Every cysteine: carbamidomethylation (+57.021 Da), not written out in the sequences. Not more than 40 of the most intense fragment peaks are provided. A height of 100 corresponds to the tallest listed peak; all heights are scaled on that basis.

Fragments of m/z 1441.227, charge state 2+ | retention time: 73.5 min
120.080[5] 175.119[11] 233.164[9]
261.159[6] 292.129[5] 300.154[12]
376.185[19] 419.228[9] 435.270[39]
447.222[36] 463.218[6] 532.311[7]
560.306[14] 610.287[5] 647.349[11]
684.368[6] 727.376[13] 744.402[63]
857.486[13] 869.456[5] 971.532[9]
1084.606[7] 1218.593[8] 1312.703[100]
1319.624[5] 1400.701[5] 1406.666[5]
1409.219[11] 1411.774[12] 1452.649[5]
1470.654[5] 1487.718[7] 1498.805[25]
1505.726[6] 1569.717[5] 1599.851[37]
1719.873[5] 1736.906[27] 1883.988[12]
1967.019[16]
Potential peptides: {"FIDAIYQM(+15.99)FHTSVPMLNLPPDLFR": "99%"}
Formula: C135H201N31O35S2 | Intensity explained: 93% | Bonds covered: 17 of 23 | Source protein: Cholesterol side-chain cleavage enzyme, mitochondrial (CYP11A1, P05108) | Residues: 233-256 | Stretches of unproven order: F1-I2, Y6-M8, P14-M15, P20-D21, L22-F23
Ions assigned:
120.080[5] [imm(F)] 175.119[11] [y1] 233.164[9] [a2]
261.159[6] [b2] 292.129[5] [int(YQ)] 300.154[12] [int(IDA)]
376.185[19] [b3] 419.228[9] [a4] 435.270[39] [y3]
447.222[36] [b4] 463.218[6] [int(DAIY)] 532.311[7] [a5]
560.306[14] [b5] 610.287[5] [none] 647.349[11] [y5]
684.368[6] [none] 727.376[13] [y6-NH3] 744.402[63] [y6]
857.486[13] [y7] 869.456[5] [none] 971.532[9] [y8]
1084.606[7] [y9] 1218.593[8] [b10-CH4SO] 1312.703[100] [y11]
1319.624[5] [none] 1400.701[5] [none] 1406.666[5] [b12-CH4SO]
1409.219[11] [p-CH4SO++] 1411.774[12] [y12] 1452.649[5] [b12-H2O]
1470.654[5] [b12] 1487.718[7] [none] 1498.805[25] [y13]
1505.726[6] [none] 1569.717[5] [none] 1599.851[37] [y14]
1719.873[5] [y15-NH3] 1736.906[27] [y15] 1883.988[12] [y16]
1967.019[16] [y17-CH4SO]

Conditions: Sampled organism(s): Homo sapiens. Conditions of this sample: clinical group: histologically normal; time: fetal; material: testis; extract: basic reversed-phase peptide fractionation; method: basic reversed-phase fractionation, LTQ Orbitrap Elite; fraction: 04. Proteins were subjected to digestion with trypsin. The peptide ions were fragmented by HCD.